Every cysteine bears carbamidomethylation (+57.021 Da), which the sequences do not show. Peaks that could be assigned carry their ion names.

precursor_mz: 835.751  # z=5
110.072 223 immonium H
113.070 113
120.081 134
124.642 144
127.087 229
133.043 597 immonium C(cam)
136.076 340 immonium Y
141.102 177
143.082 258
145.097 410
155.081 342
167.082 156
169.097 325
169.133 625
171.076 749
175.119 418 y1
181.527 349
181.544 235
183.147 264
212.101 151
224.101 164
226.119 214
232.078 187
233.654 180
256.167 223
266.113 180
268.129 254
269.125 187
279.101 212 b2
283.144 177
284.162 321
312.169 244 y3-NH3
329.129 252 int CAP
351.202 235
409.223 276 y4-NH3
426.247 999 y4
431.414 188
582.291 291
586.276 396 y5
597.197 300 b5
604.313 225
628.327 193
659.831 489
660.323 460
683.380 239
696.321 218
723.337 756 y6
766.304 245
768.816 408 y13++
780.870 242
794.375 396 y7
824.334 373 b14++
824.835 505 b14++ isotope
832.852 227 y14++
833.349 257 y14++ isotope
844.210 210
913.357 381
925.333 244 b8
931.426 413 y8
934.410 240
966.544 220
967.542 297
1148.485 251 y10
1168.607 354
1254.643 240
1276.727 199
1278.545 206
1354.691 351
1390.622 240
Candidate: YN(deam)SCAPACPVTCQHPEPLACPVQCVEGCHAHCPPGR [strong]
Mods: deamidation on N2; Molecular formula: C171H260N54O55S7; Monoisotopic mass: 4173.7253 Da; Backbone bonds with an ion: 13 of 35; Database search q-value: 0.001; Protein match: von Willebrand factor (Vwf, Q8CIZ8); Residues: 1146-1181; Organism: Mus musculus; Stretches of unproven order: Y1-N2, S3-A5, P6-C8, P9-H14, P15-V22, C24-E26, G27-C28, P33-G35

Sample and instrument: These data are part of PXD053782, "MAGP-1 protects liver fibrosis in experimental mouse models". The sample material stems from Mus musculus. The study asks how loss of the microfibril protein MFAP-2 affects the extracellular matrix in fibrotic mouse liver. Livers from Mfap2 knockout mice and wild-type littermates, both given carbon tetrachloride (CCl4) for 8 weeks, were decellularized, and the insoluble matrisome of the scaffolds was compared by label-free proteomics. Conditions of this sample: material: liver extracellular matrix scaffold; genotype: wild type (Mfap2+/+ littermate); treatment: carbon tetrachloride (CCl4) injection; time: 8 weeks of CCl4; extract: decellularized insoluble matrix, in-solution digest. Digestion protease: trypsin. For these measurements the instrument was LTQ Orbitrap Elite and fragmentation was done by HCD.